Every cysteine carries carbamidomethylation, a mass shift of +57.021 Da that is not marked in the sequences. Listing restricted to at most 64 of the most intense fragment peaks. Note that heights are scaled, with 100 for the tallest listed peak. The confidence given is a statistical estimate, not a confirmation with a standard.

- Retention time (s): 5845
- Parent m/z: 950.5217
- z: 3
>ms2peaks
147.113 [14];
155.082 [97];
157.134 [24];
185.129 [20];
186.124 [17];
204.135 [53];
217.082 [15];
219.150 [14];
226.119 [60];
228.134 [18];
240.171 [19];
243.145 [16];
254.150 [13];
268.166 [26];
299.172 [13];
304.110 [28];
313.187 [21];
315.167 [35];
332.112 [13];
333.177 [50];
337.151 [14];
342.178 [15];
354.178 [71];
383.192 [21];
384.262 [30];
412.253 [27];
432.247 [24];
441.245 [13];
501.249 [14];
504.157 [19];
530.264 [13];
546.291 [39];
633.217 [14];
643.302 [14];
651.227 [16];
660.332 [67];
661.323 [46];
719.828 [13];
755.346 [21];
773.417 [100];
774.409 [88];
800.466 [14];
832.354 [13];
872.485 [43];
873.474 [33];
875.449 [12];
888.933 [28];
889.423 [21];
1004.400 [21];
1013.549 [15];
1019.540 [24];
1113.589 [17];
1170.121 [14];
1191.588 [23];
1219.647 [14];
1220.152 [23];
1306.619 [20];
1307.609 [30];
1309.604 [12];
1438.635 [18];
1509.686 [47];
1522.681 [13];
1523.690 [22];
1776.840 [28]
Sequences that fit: {"ALAGVVNAQALASIFCPHTKPWVSLAK": 0.90}
PTMs: only the fixed ones
Molecular formula: C131H209N35O34S
Calculated mass: 2848.5422 Da
Intensity explained: 12%
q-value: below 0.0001
From protein: D-3-phosphoglycerate dehydrogenase (PHGDH, Q5EAD2)
Observed mass: 2848.543 Da
Annotation: 147.113 [y1]; 800.466 [y7]; 1013.549 [y18^2]; 1170.121 [y21^2]; 1219.647 [y22^2]; 185.129 [b2]; 313.187 [b4]; 412.253 [b5]; 157.134 [a2]; 384.262 [a5]; 1220.152 [y22^2 iso1]

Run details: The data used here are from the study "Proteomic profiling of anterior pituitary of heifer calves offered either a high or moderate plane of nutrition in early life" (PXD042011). The origin of the sample is Bos taurus. Sample details: material: anterior pituitary; time: 21 weeks of age. Protein cleavage by trypsin. The peptide ions were fragmented by HCD; the mass spectrometer was Q Exactive HF.